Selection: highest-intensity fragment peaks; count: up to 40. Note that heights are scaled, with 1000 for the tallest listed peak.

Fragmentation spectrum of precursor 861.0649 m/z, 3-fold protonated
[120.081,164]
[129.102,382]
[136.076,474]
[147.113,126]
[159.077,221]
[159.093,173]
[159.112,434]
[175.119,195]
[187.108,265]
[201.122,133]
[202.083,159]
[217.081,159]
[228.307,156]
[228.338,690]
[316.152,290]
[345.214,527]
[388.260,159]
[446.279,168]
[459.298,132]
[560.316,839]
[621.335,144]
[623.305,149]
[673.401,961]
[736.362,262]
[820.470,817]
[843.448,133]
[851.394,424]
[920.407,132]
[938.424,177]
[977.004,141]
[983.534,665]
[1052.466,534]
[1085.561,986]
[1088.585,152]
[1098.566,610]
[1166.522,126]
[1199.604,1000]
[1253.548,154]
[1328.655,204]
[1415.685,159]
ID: YRTSIDDSNNSETDYFINATVR, confident, 99%
Molecular formula: C109H165N31O42
Theoretical neutral mass: 2580.1728 Da
Precursor mass error: +0.0 ppm
Intensity explained: 65%
Backbone bonds with an ion: 15 of 21
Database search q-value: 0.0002
From protein: Tfp pilus assembly protein PilW (NCTC10529_01295, A0AAX2J5G7)
Protein's organism: Kingella kingae
Observed mass: 2580.173 Da
Peak annotations: {"1199.604": "y(10)", "673.401": "y(6)", "560.316": "y(5)", "820.470": "y(7)", "983.534": "y(8)", "1098.566": "y(9)", "1052.466": "b(9)", "136.076": "imm. Y", "851.394": "b(7)", "316.152": "int. SID", "736.362": "b(6)", "1328.655": "y(11)", "175.119": "y(1)", "938.424": "b(8)", "446.279": "y(4)", "120.081": "imm. F", "202.083": "int. SN", "217.081": "int. SE", "1415.685": "y(12)", "1253.548": "b(11)", "621.335": "b(5)", "201.122": "int. SI", "920.407": "b(8)-H2O", "1166.522": "b(10)"}

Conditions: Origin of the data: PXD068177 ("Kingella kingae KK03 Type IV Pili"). Taxonomy: Kingella kingae PYKK081. Pili sheared from plate-grown bacteria, ultracentrifuged and ammonium sulfate precipitated; PreOmics iST in-solution LysC/trypsin digestion; nano UPLC on Orbitrap Exploris 480, data-dependent acquisition; MaxQuant search. Recorded for this sample: strain: KK03; genotype: wild type; material: purified type IV pili; medium: chocolate agar. The protease here was trypsin. Source instrument: Orbitrap Exploris 480.